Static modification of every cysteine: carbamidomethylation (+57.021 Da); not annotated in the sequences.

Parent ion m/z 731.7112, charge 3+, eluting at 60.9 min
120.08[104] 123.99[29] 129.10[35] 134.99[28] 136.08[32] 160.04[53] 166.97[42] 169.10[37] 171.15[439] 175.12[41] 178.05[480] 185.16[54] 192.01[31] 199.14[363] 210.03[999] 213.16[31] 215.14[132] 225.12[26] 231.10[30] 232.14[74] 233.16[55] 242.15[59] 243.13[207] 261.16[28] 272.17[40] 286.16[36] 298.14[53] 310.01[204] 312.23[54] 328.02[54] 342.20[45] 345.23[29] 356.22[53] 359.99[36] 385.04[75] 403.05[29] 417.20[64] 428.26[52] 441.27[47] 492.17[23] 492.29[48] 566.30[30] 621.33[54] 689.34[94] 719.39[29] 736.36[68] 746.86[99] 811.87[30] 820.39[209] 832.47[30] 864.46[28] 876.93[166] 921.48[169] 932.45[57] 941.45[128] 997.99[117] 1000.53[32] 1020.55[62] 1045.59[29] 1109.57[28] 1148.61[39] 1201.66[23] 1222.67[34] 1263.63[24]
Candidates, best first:
1. VVIELFDNDQVGKDEFLGR [near certain, 99%]
Modifications: none | Formula: C98H153N25O32 | Theoretical neutral mass: 2192.1113 Da | Precursor mass error: +0.2 ppm | Intensity explained: 54% | Bond coverage: 17 of 18 | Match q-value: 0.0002 | Protein's organism: Felis catus | Measured neutral mass: 2192.112 Da | Residues the ladder does not order: none
Assignments: 175.12 = y(1) | 232.14 = y(2) | 345.23 = y(3) | 492.29 = y(4) | 621.33 = y(5) | 736.36 = y(6) | 864.46 = y(7) | 921.48 = y(8) | 1020.55 = y(9) | 1148.61 = y(10) | 1263.63 = y(11) | 689.34 = y(12) 2+ | 746.86 = y(13) 2+ | 820.39 = y(14) 2+ | 876.93 = y(15) 2+ | 941.45 = y(16) 2+ | 997.99 = y(17) 2+ | 199.14 = b(2) | 312.23 = b(3) | 441.27 = b(4) | 566.30 = y(10)-NH3 2+ | 811.87 = y(14)-NH3 2+ | 932.45 = y(16)-H2O 2+ | 171.15 = a(2) | 185.16 = int VI-CO | 213.16 = int VI | 215.14 = int IE-CO | 225.12 = int IE-H2O | 233.16 = int LF-CO | 243.13 = int IE | 261.16 = int LF | 342.20 = int VIE | 356.22 = int IEL | 492.17 = int FDND | 120.08 = imm(F)

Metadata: Sample origin: Felis catus. AA amyloid fibrils were extracted post-mortem from the kidney of a domestic short hair cat that died of renal failure in a shelter with high AA amyloidosis prevalence. The fibril extract was analysed by cryo-EM for structure and by LC-MS/MS to identify the fibril protein (serum amyloid A). There is a single proteomics run and no comparison groups. The proteins were cleaved with trypsin. Instrument: Q Exactive; fragmentation: HCD.